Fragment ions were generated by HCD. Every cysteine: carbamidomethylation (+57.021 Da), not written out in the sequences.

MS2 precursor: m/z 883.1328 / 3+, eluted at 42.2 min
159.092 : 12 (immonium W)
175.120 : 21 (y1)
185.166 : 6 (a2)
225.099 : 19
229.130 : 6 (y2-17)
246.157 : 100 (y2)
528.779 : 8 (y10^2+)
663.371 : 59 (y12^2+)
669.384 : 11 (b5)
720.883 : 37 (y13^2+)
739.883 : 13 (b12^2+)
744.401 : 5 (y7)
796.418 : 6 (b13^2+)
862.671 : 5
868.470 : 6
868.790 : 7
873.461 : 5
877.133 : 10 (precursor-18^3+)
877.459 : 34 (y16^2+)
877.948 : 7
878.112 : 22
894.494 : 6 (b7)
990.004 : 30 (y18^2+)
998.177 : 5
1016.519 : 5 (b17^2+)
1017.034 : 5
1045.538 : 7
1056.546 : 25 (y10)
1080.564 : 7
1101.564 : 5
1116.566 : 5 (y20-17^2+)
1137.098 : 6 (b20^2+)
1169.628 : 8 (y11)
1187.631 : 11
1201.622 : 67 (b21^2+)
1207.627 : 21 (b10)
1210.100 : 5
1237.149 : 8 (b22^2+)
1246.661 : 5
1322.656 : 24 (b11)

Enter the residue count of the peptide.
Residue count: 23.

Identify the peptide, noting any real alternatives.
VLWNRPQPSEDRLPSQQGLAEAR
P(correct): 99%
Runners-up: -

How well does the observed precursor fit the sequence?
Referenced to the computed m/z of 883.1282, the error is +5.3 ppm.

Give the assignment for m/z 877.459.
That's y16^2+ at m/z 877.459, in other words the last 16 residues (PSEDRLPSQQGLAEAR), charge 2+.

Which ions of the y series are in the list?
y1, y2, y7, y10, y11, y12, y13, y16 and y18.